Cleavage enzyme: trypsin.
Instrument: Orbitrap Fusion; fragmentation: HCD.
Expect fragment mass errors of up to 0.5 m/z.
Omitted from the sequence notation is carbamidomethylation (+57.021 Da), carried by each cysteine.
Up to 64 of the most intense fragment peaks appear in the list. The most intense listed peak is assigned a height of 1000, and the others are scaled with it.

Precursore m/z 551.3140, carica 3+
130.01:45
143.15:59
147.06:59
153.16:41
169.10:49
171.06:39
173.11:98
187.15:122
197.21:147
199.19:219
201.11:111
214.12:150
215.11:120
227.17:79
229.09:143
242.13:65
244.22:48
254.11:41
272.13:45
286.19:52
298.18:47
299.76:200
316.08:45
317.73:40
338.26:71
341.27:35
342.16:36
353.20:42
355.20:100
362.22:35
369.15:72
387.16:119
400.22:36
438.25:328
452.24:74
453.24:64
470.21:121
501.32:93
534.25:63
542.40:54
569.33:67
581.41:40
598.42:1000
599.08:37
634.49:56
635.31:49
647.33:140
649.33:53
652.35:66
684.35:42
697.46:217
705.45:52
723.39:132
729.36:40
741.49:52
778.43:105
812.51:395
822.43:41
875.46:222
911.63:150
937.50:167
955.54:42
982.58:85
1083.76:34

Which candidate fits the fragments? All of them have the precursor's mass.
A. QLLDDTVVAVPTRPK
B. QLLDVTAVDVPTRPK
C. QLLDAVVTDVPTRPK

Candidate B. Matched b and y fragment ions: 15 for A, 21 for B and 15 for C.

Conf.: 99%
Assigned peaks:
m/z 598.42: y5
m/z 812.51: y7
m/z 697.46: y6
m/z 299.76: y5²⁺
m/z 937.50: b9-H2O
m/z 214.12: a2
m/z 911.63: y8
m/z 723.39: b7-H2O
m/z 470.21: b4
m/z 201.11: y3²⁺
m/z 355.20: b3
m/z 501.32: y4
m/z 982.58: y9
m/z 227.17: y2-NH3
m/z 452.24: b4-H2O
m/z 338.26: b3-NH3
m/z 569.33: b5
m/z 652.35: b6-H2O
m/z 242.13: b2
m/z 147.06: y1
m/z 542.40: y10²⁺
m/z 649.33: y12²⁺
m/z 741.49: b7
m/z 244.22: y2
m/z 955.54: b9
m/z 581.41: y5-NH3
m/z 400.22: y3
m/z 1083.76: y10